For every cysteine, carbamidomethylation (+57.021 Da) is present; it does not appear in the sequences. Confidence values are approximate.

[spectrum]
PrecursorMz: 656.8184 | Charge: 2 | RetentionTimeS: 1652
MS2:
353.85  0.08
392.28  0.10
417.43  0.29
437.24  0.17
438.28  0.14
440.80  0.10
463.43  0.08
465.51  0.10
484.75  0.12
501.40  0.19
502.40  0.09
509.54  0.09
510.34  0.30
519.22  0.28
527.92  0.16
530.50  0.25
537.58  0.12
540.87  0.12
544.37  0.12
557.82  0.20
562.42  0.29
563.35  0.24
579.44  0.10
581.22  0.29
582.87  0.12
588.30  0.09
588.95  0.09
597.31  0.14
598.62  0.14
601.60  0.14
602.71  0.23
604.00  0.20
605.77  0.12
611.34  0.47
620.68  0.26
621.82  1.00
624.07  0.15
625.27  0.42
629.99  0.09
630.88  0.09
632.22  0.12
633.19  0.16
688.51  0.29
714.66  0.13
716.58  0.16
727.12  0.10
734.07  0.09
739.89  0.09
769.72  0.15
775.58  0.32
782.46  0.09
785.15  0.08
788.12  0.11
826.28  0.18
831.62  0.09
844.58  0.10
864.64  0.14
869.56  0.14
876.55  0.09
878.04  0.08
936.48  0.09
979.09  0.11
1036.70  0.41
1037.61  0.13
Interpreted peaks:
417.43 y3 +QNR
530.50 y4 +I
601.60 y5 +A
688.51 y6 +S
775.58 y7 +S
876.55 y8 +T
1036.70 y9 +C
437.24 b3 +YIC
625.27 b5 +TS
1037.61 y9 isotope
Match: YICTSSAIQNR, 0.99
Chemical formula: C54H89N17O19S | Calculated monoisotopic mass: 1311.6241 Da | Precursor error: -1.4 ppm | Matched intensity: 22% | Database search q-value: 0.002 | Measured neutral mass: 1311.622 Da | Order not shown by the fragments: Y1-I2, Q9-R11

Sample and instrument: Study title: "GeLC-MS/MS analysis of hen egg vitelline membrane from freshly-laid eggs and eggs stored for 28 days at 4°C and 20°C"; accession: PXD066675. The material is from Gallus gallus. Experimental condition: strain: Lohmann Tradition laying hens; material: egg vitelline membrane; time: 28 days storage; treatment: storage at 20 °C. The proteins had been digested by trypsin. Acquired on LTQ Orbitrap Velos. Expect fragment mass errors of up to 0.5 m/z.